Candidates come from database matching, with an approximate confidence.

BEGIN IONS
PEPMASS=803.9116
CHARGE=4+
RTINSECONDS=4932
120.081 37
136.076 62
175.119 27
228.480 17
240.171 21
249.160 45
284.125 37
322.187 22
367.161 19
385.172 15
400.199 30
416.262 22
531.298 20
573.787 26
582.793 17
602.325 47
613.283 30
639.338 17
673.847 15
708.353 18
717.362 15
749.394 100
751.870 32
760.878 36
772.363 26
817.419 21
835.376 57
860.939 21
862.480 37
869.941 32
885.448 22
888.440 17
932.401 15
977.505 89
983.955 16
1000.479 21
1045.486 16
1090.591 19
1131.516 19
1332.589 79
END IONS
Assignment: VYHPTHLGSATLSSSLSPADTLDIFADLQR
Estimated probability: 0.90
Formula: C142H222N38O47
Calculated mass: 3211.6150 Da
Cleavages seen: 11 of 29
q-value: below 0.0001
Order taken from the database: V1-H3, P4-T11, S13-S17, P18-T21, A26-D27, L28-Q29
Ion assignments:
imm. F: 120.081
imm. Y: 136.076
y1: 175.119
PAD internal: 284.125
PADT internal: 385.172
b3: 400.199
y3: 416.262
b11-H2O 2+: 573.787
b11 2+: 582.793
y5: 602.325
PADTLD internal: 613.283
b12 2+: 639.338
b13-H2O 2+: 673.847
b21 3+: 708.353
b14-H2O 2+: 717.362
y6: 749.394
b15-H2O 2+: 760.878
b16-H2O 2+: 817.419
b17-H2O 2+: 860.939
y7: 862.480
b17 2+: 869.941
y8: 977.505
y9: 1090.591
Probable co-eluting peptide: YLGGSMDLSTFDFR, 2+, precursor 804.87. Ions: y2 322.187, y6 772.363, y7 885.448, y8 1000.479, y9 1131.516, y12 1332.589

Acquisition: Sample origin: Homo sapiens. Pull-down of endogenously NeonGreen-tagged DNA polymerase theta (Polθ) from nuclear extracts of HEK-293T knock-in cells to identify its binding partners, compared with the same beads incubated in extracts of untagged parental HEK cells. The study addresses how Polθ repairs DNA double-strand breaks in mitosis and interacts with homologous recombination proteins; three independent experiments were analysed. The sample: strain: HEK-293T; material: nuclear extract; extract: mNeonGreen-Trap immunoprecipitation. Protease for the digest: trypsin. Spectra were acquired by HCD fragmentation; the instrument was Orbitrap Exploris 480.